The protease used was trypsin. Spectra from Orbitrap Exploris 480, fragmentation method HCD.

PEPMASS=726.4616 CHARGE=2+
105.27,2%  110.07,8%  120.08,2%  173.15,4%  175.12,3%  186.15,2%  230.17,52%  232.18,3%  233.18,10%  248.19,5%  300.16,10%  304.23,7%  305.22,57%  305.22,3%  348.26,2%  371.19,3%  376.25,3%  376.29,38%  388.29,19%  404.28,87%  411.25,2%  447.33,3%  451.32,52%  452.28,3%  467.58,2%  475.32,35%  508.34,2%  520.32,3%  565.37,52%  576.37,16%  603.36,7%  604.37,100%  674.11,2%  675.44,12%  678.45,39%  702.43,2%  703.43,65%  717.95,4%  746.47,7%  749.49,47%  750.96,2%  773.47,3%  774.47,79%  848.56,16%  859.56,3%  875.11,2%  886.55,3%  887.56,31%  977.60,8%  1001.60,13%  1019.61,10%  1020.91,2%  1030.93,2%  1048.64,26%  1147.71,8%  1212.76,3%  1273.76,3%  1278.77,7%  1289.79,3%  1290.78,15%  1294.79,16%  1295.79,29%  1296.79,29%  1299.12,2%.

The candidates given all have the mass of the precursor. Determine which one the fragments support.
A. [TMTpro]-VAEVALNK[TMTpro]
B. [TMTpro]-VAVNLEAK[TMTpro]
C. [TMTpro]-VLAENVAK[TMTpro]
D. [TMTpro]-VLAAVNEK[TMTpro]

Candidate A. b and y ions matched: 14 for A, 6 for B, 4 for C and 4 for D.

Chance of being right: 0.99
Fragment annotation: 604.37 = b3, 404.28 = b1, 774.47 = b5, 703.43 = b4, 305.22 = tag ion, 565.37 = y2, 451.32 = y1, 749.49 = y4, 678.45 = y3, 376.29 = a1, 475.32 = b2, 887.56 = b6, 1048.64 = y7, 848.56 = y5, 576.37 = a3, 1001.60 = b7, 675.44 = a4, 300.16 = int AEV, 977.60 = y6, 746.47 = a5, 717.95 = parent-NH3++, 859.56 = a6, 447.33 = a2, 371.19 = int AEVA